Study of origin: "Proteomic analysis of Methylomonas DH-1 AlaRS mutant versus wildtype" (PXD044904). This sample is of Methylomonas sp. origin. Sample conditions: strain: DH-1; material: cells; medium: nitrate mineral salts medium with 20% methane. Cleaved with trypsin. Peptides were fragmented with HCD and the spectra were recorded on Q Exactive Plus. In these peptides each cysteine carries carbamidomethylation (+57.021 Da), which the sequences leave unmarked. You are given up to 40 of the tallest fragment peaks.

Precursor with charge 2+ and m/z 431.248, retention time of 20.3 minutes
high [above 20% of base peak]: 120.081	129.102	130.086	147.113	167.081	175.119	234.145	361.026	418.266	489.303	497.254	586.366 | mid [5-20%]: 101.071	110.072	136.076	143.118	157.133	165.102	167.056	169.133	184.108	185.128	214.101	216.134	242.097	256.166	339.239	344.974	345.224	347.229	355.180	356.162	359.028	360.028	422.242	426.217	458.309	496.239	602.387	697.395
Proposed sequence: QMLAALSK
ID confidence: 99%
Elemental formula: C37H68N10O11S
Calculated mass: 860.4790 Da
Bonds covered: 6 of 7
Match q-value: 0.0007
Source protein: Sec translocon accessory complex subunit YajC (A1356_05090, A0A177PFP9)
Protein positions: 53-60
Precursor neutral mass: 860.481 Da
Interpreted peaks:
| m/z | ion |
|---|---|
| 147.113 | y1 +K |
| 234.145 | y2 +S |
| 347.229 | y3 +L |
| 418.266 | y4 +A |
| 489.303 | y5 +A |
| 602.387 | y6 +L |
| 129.102 | y1-H2O |
| 130.086 | y1-NH3 |
| 216.134 | y2-H2O |
| 242.097 | b2-H2O |
| 355.180 | b3-H2O |
| 356.162 | b3-NH3 |
| 426.217 | b4-H2O |
| 497.254 | b5-H2O |
| 101.071 | a1 |
| 422.242 | p-H2O 2+ |
| 256.166 | internal LAA |